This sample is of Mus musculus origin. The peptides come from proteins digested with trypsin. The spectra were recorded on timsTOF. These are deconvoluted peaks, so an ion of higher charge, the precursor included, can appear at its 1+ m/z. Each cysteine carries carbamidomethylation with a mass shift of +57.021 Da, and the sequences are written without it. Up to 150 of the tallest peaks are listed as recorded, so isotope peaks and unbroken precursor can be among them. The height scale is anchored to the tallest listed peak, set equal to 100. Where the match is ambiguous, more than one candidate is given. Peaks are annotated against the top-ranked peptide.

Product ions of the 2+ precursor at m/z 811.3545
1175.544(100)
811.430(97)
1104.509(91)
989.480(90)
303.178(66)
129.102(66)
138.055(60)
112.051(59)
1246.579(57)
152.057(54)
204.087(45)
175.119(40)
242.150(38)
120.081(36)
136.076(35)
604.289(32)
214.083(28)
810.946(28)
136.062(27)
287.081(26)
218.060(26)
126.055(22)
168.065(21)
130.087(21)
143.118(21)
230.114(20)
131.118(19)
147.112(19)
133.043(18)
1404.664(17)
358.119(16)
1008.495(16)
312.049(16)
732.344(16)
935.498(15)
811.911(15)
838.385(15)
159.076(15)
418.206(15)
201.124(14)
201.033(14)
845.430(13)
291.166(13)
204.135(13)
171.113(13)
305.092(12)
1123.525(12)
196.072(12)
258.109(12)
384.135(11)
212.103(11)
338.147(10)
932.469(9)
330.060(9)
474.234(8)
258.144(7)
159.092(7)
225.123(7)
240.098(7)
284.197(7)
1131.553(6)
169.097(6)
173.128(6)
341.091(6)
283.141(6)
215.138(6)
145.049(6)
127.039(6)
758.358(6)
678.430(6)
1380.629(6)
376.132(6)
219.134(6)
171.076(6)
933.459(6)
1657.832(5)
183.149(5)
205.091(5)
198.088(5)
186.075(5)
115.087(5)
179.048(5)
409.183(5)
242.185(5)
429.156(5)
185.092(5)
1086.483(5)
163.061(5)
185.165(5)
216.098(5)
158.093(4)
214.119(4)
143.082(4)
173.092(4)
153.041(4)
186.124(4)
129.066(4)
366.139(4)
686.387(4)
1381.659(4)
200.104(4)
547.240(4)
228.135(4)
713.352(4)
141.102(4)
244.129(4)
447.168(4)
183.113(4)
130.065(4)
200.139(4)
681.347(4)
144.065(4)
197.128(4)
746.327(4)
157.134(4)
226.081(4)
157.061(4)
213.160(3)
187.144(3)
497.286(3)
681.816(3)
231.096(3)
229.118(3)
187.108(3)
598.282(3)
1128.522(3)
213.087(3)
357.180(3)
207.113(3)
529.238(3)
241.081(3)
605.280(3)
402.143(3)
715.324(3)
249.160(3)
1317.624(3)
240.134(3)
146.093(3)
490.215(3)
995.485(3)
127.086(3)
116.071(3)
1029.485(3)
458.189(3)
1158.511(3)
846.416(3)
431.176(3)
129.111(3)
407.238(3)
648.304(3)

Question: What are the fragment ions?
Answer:
  175.119 y1 +R
  303.178 y3 +GA
  418.206 y4 +D
  604.289 y5 +W
  732.344 y6 +Q
  845.430 y7 +L
  932.469 y8 +S
  989.480 y9 +G
  1104.509 y10 +D
  1175.544 y11 +A
  1246.579 y12 +A
  1317.624 y13 +A
  1404.664 y14 +S
  218.060 b2 +GC
  305.092 b3 +S
  376.132 b4 +A
  447.168 b5 +A
  158.093 y1-17
  715.324 y6-17
  1158.511 y11-17
  287.081 b3-18
  358.119 b4-18
  429.156 b5-18
  212.103 internal SAA-18
  214.119 internal AAA
  230.114 internal SAA
  240.134 internal GSL-18
  258.109 internal AAD
  258.144 internal GSL
  133.043 Imm-C(cam)
  159.092 Imm-W

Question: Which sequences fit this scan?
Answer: GCSAAADGSLQWDGAR
Match confidence: confident, 99%

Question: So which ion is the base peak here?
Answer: The peak at m/z 1175.544 comes from y11, that is, the last 11 residues (ADGSLQWDGAR), charge 1+.

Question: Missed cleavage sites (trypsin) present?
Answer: Missed sites: 0.

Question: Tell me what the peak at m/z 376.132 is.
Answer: The signal at m/z 376.132 is annotated b4: the first 4 residues (GCSA), charge 1+.